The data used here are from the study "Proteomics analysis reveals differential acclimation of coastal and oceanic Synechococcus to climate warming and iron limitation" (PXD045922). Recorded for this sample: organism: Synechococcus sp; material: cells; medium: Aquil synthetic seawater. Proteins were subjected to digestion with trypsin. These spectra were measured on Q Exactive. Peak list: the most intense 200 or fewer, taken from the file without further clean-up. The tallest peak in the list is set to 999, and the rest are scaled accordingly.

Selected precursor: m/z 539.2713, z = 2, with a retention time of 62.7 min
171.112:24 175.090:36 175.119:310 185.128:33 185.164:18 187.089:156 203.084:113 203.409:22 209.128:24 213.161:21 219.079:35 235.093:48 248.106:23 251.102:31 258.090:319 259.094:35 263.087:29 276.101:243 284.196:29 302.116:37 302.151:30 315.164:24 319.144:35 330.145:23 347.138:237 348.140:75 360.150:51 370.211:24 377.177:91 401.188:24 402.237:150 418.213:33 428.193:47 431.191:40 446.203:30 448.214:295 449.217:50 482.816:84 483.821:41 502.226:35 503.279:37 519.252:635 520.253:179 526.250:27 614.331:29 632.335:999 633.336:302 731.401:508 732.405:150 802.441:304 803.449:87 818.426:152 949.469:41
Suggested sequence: GSMAVLAASDR 99%
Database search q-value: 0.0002
Observed mass: 1076.528 Da
Stretches of unproven order: G1-M3, S9-D10
Assigned peaks: 171.112 -> AV internal; 175.090 -> MA-CO internal; 175.119 -> y1+; 185.128 -> LA internal; 185.164 -> VL-CO internal; 203.084 -> MA internal; 213.161 -> VL internal; 219.079 -> SM internal; 248.106 -> a3+; 258.090 -> b3-H2O+; 259.094 -> b3-H2O+ iso1; 276.101 -> b3+; 284.196 -> AVL internal; 302.151 -> MAV internal; 319.144 -> a4+; 347.138 -> b4+; 348.140 -> b4+ iso1; 360.150 -> y3-NH3+; 377.177 -> y3+; 418.213 -> a5+; 428.193 -> b5-H2O+; 431.191 -> y4-NH3+; 446.203 -> b5+; 448.214 -> y4+; 449.217 -> y4+ iso1; 502.226 -> y5-NH3+; 519.252 -> y5+; 520.253 -> y5+ iso1; 632.335 -> y6+; 633.336 -> y6+ iso1; 731.401 -> y7+; 732.405 -> y7+ iso1; 802.441 -> y8+; 803.449 -> y8+ iso1